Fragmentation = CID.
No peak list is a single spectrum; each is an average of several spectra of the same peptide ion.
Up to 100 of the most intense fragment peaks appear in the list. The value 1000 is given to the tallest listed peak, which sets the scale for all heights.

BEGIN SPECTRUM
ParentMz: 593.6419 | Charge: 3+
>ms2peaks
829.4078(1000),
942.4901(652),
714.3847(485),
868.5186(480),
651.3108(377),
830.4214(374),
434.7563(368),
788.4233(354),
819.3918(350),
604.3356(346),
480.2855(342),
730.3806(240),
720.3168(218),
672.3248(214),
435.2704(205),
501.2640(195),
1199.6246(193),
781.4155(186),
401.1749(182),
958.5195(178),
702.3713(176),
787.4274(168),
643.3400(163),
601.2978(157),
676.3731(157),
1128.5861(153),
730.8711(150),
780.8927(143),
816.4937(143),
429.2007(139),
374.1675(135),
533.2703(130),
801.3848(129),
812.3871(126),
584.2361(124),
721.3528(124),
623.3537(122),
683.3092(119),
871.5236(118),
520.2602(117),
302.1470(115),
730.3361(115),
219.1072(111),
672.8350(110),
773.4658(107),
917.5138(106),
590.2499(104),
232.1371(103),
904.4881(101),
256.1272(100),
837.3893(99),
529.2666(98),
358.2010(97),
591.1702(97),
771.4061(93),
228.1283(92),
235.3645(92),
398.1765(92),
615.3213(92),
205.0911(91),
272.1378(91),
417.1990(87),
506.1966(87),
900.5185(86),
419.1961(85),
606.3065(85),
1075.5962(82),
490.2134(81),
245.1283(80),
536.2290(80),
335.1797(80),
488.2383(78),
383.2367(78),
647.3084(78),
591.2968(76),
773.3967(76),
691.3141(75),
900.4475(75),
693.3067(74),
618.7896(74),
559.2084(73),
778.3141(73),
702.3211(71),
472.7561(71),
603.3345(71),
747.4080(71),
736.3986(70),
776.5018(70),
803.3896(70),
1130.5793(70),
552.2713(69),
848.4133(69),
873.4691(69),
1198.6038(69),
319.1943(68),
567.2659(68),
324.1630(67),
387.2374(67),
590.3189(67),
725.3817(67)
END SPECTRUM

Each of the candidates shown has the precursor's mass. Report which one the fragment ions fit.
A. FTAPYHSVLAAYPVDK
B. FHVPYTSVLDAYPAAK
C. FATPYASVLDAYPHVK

C, peptide FATPYASVLDAYPHVK.

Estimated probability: 99%
Identified fragments:
| m/z | ion |
|---|---|
| 219.1072 | b2 |
| 232.1371 | y4-NH3(2+) |
| 302.1470 | b3-H2O |
| 383.2367 | y3 |
| 398.1765 | internal-YPH |
| 417.1990 | b4 |
| 480.2855 | y4 |
| 591.2968 | y11-H2O(2+) |
| 643.3400 | y5 |
| 651.3108 | b6 |
| 672.8350 | y12-H2O(2+) |
| 714.3847 | y6 |
| 720.3168 | b7-H2O |
| 721.3528 | y13-H2O(2+) |
| 730.3806 | y13(2+) |
| 730.8711 | y13(2+)+i |
| 780.8927 | y14(2+) |
| 812.3871 | y7-NH3 |
| 819.3918 | b8-H2O |
| 829.4078 | y7 |
| 830.4214 | y7+i |
| 837.3893 | b8 |
| 942.4901 | y8 |
| 1128.5861 | y10 |
| 1199.6246 | y11 |